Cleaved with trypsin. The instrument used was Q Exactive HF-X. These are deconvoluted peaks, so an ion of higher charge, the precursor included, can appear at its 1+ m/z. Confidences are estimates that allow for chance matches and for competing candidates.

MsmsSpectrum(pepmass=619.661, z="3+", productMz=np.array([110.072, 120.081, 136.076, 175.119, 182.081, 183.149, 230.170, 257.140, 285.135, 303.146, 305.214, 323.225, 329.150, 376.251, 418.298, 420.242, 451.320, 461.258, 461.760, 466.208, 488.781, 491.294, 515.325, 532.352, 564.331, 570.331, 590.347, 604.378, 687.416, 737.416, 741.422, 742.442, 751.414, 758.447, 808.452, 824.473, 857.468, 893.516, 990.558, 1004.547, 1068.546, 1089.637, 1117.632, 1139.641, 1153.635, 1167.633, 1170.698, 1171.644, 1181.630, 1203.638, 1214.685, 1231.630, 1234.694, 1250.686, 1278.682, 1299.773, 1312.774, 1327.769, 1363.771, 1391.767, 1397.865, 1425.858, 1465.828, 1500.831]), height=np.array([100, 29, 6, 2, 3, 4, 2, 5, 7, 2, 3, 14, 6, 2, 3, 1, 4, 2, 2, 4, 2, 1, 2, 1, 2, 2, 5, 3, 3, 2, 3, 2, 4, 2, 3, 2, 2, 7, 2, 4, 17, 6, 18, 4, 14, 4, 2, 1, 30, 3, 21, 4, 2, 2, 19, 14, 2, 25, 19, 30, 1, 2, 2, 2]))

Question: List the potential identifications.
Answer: (tmtpro)-ARPEYM(ox)LPIHFY
Match confidence: 0.99

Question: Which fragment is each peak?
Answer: 110.072 = imm(H), 120.081 = imm(F), 136.076 = imm(Y), 182.081 = y1, 257.140 = internal HF-CO, 285.135 = internal HF, 305.214 = tag ion, 329.150 = y2, 376.251 = b1, 461.258 = b5++, 466.208 = y3, 515.325 = b2-NH3, 532.352 = b2, 741.422 = b4-NH3, 758.447 = b4, 1004.547 = b6-CH4SO, 1068.546 = b6, 1117.632 = b7-CH4SO, 1153.635 = a7, 1181.630 = b7, 1214.685 = b8-CH4SO, 1250.686 = a8, 1278.682 = b8, 1327.769 = b9-CH4SO, 1363.771 = a9, 1391.767 = b9

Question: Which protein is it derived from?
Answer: Alpha-1,4 glucan phosphorylase (PYGL, A0A9F2R5Y2), residues 193 to 204.

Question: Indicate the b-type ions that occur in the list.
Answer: b1, b2, b4, b5, b6, b7, b8 and b9.

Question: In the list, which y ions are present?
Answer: y1, y2 and y3.